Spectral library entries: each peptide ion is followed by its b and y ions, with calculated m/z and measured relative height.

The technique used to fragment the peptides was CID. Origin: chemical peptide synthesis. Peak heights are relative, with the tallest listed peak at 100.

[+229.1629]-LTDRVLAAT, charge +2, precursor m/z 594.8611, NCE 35
> 315.700,5% (y6^2)
> 343.254,11% (b1)
> 358.219,22% (b4^2)
> 407.753,8% (b5^2)
> 444.302,5% (b2)
> 464.295,16% (b6^2)
> 499.813,37% (b7^2)
> 535.332,100% (b8^2)
> 559.329,53% (b3)
> 630.393,46% (y6)
> 715.430,3% (b4)
> 745.420,4% (y7)
> 814.498,3% (b5)
> 846.468,20% (y8)
> 927.582,3% (b6)
> 998.620,6% (b7)
> 1069.657,4% (b8)

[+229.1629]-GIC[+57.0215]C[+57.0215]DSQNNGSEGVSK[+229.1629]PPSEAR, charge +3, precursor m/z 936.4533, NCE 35
> 287.192,3% (b1)
> 375.199,1% (y3)
> 400.276,8% (b2)
> 462.231,2% (y4)
> 507.301,6% (y7^2)
> 550.817,13% (y8^2)
> 559.283,6% (y5)
> 560.306,12% (b3)
> 600.351,4% (y9^2)
> 628.862,47% (y10^2)
> 656.336,100% (y6)
> 693.383,6% (y11^2)
> 720.337,6% (b4)
> 736.899,7% (y12^2)
> 765.410,19% (y13^2)
> 822.431,11% (y14^2)
> 835.364,100% (b5)
> 879.453,11% (y15^2)
> 922.396,6% (b6)
> 943.482,2% (y16^2)
> 986.998,73% (y17^2)
> 1013.594,8% (y7)
> 1044.511,4% (y18^2)
> 1050.455,14% (b7)
> 1076.512,59% (b16^2)
> 1100.626,24% (y8)
> 1125.038,9% (b17^2)
> 1164.498,11% (b8)
> 1199.695,5% (y9)
> 1204.542,8% (y20^2)
> 1217.081,5% (b19^2)
> 1256.716,15% (y10)
> 1278.540,8% (b9)
> 1281.602,60% (b20^2)
> 1317.120,23% (b21^2)
> 1335.562,5% (b10)
> 1385.759,6% (y11)
> 1422.594,3% (b11)
> 1472.791,2% (y12)
> 1529.812,4% (y13)
> 1551.636,15% (b12)
> 1608.658,4% (b13)
> 1643.855,2% (y14)
> 1707.726,8% (b14)
> 1757.898,1% (y15)
> 1794.758,6% (b15)
> 1972.989,1% (y17)

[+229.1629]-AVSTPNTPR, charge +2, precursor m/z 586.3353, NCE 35
> 175.119,5% (y1)
> 272.172,23% (y2)
> 301.207,80% (b1)
> 343.185,1% (y6^2)
> 373.219,8% (y3)
> 386.701,1% (y7^2)
> 400.276,64% (b2)
> 487.262,49% (y4)
> 588.355,17% (b4)
> 685.363,20% (y6)
> 772.395,100% (y7)
> 799.451,45% (b6)
> 871.463,92% (y8)
> 900.499,81% (b7)
> 997.552,13% (b8)

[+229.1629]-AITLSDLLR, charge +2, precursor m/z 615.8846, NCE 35
> 175.119,3% (y1)
> 288.203,2% (y2)
> 301.207,13% (b1)
> 401.287,69% (y3)
> 414.291,12% (b2)
> 515.339,10% (b3)
> 516.314,3% (y4)
> 603.346,5% (y5)
> 628.423,7% (b4)
> 715.455,5% (b5)
> 716.430,6% (y6)
> 817.478,17% (y7)
> 830.482,100% (b6)
> 930.562,18% (y8)
> 943.566,24% (b7)
> 1056.650,12% (b8)

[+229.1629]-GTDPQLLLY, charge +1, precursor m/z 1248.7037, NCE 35
> 388.239,2% (b2)
> 503.266,100% (b3)
> 728.378,17% (b5)
> 746.445,7% (y6)
> 841.462,39% (b6)
> 954.546,78% (b7)
> 1067.630,87% (b8)

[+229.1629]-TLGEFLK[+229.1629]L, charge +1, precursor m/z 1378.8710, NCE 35
> 444.302,2% (b2)
> 489.360,8% (y2)
> 501.323,2% (b3)
> 602.444,8% (y3)
> 630.366,15% (b4)
> 749.512,19% (y4)
> 777.434,18% (b5)
> 878.555,3% (y5)
> 890.518,22% (b6)
> 935.576,15% (y6)
> 1048.660,17% (y7)
> 1247.776,100% (b7)

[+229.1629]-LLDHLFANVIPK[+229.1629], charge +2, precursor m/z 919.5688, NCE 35
> 343.254,4% (b1)
> 376.276,11% (y1)
> 456.338,6% (b2)
> 473.328,100% (y2)
> 484.792,1% (b6^2)
> 520.311,2% (b7^2)
> 571.365,50% (b3)
> 577.332,7% (b8^2)
> 586.413,14% (y3)
> 626.866,6% (b9^2)
> 683.408,2% (b10^2)
> 685.481,4% (y4)
> 708.424,14% (b4)
> 731.935,1% (b11^2)
> 799.524,9% (y5)
> 821.508,20% (b5)
> 870.561,11% (y6)
> 968.577,12% (b6)
> 1017.629,15% (y7)
> 1039.614,10% (b7)
> 1130.714,6% (y8)
> 1153.657,9% (b8)
> 1252.725,22% (b9)
> 1267.772,29% (y9)
> 1365.809,62% (b10)
> 1382.799,4% (y10)
> 1495.883,2% (y11)

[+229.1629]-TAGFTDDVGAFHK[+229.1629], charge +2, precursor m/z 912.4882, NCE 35
> 331.218,10% (b1)
> 376.276,28% (y1)
> 402.255,8% (b2)
> 459.276,10% (b3)
> 513.335,32% (y2)
> 606.345,16% (b4)
> 660.403,23% (y3)
> 707.393,8% (b5)
> 724.854,5% (b12^2)
> 731.440,12% (y4)
> 747.383,4% (y12^2)
> 788.462,36% (y5)
> 822.419,71% (b6)
> 887.530,100% (y6)
> 937.446,94% (b7)
> 1002.557,63% (y7)
> 1036.515,20% (b8)
> 1093.536,9% (b9)
> 1117.584,12% (y8)
> 1164.573,25% (b10)
> 1218.632,16% (y9)
> 1311.642,19% (b11)
> 1365.700,5% (y10)
> 1422.721,12% (y11)
> 1448.701,19% (b12)
> 1493.759,13% (y12)